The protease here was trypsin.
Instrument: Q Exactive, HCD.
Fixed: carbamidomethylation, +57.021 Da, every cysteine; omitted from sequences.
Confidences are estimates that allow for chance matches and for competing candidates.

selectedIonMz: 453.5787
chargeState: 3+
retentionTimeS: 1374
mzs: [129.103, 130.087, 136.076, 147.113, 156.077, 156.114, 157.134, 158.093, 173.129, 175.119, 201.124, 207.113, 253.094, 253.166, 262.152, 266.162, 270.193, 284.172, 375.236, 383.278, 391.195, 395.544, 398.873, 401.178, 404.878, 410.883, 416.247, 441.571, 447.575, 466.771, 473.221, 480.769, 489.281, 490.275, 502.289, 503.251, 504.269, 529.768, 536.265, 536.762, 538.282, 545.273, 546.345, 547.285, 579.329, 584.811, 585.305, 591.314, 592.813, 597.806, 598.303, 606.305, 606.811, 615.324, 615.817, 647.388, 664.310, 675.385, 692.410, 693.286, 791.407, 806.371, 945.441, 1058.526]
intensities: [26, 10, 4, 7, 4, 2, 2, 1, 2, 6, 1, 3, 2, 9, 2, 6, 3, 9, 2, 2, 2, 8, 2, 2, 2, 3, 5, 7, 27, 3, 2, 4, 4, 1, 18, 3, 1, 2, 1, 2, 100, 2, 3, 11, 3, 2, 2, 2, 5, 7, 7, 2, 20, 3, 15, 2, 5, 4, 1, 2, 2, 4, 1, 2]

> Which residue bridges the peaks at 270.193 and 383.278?
The match is leucine or isoleucine (L/I): gap 113.085, residue mass 113.084.

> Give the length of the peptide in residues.
Peptide length = 10 residues.

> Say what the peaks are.
y(1)-H2O 129.103
y(1)-NH3 130.087
immonium Y 136.076
y(1) 147.113
internal-DH 253.094
b(2)-NH3 253.166
y(2)-H2O 266.162
b(2) 270.193
y(2) 284.172
b(3) 383.278
internal-RED 401.178
b(6)^2 416.247
parent-H2O^3 447.575
b(7)^2 480.769
b(8)-NH3^2 529.768
y(8)-H2O^2 536.265
y(8)-NH3^2 536.762
b(8)^2 538.282
y(8)^2 545.273
b(4) 546.345
b(9)-H2O^2 597.806
b(9)-NH3^2 598.303
b(9)^2 606.811
a(5) 647.388
b(5) 675.385
b(8)-NH3 1058.526

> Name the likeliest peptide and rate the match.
{"LRLYEREDHK": "99%"}

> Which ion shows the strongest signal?
m/z 538.282 represents b(8)^2, namely the first 8 residues (LRLYERED), charge 2+.

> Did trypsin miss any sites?
Total missed: 2 (after R2 and R6).